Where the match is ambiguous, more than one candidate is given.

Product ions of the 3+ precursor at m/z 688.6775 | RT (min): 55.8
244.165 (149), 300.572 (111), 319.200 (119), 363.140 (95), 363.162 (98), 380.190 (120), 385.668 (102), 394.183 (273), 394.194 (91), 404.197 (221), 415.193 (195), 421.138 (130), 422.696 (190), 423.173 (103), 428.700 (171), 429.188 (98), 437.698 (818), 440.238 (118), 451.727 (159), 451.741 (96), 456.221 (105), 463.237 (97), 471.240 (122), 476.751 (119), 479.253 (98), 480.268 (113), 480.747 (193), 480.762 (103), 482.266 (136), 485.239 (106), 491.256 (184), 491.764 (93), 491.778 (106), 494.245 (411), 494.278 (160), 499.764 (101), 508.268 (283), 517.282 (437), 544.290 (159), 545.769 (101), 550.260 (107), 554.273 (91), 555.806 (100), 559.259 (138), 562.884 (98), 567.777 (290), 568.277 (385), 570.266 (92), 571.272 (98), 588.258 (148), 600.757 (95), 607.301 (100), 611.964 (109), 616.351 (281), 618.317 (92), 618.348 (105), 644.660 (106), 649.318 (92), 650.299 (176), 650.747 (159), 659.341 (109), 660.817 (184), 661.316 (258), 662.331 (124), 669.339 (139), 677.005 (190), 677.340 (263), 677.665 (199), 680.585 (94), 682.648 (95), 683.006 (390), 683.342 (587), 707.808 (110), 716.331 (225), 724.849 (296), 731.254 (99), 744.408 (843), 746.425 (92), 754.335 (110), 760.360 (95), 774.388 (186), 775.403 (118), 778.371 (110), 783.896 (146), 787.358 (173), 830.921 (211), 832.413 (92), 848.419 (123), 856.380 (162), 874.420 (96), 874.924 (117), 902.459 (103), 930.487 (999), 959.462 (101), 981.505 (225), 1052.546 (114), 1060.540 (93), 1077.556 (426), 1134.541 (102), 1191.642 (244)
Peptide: NGGGHLNHSIFWQVLC[Carbamidomethyl]PK
Reliability: confident, 99%
Monoisotopic mass: 2063.0159 Da; Mass error: -2.6 ppm; Cleavages seen: 12 of 17; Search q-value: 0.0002; Precursor neutral mass: 2063.011 Da
Peak annotations:
m/z 244.165: y2
m/z 404.197: y3
m/z 517.282: y4
m/z 616.351: y5
m/z 744.408: y6
m/z 930.487: y7
m/z 1077.556: y8
m/z 423.173: b5
m/z 650.299: b7
m/z 787.358: b8
m/z 394.183: b8^2
m/z 437.698: b9^2
m/z 494.245: b10^2
m/z 1134.541: b11
m/z 567.777: b11^2
m/z 660.817: b12^2
m/z 724.849: b13^2
m/z 774.388: b14^2
m/z 830.921: b15^2
m/z 959.462: b17^2
m/z 1060.540: y8-NH3
m/z 385.668: b8-NH3^2
m/z 856.380: b9-H2O
m/z 428.700: b9-H2O^2
m/z 429.188: b9-NH3^2
m/z 485.239: b10-H2O^2
m/z 559.259: b11-NH3^2
m/z 716.331: b13-NH3^2
m/z 683.006: prec-NH3^3
m/z 568.277: b11^2 13C
m/z 661.316: b12^2 13C
m/z 683.342: prec-NH3^3 13C

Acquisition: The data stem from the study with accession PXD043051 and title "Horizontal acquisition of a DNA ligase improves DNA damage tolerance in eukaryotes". organism=Adineta vaga. The protein sample was treated with trypsin for digestion. The peptides were measured on timsTOF Pro.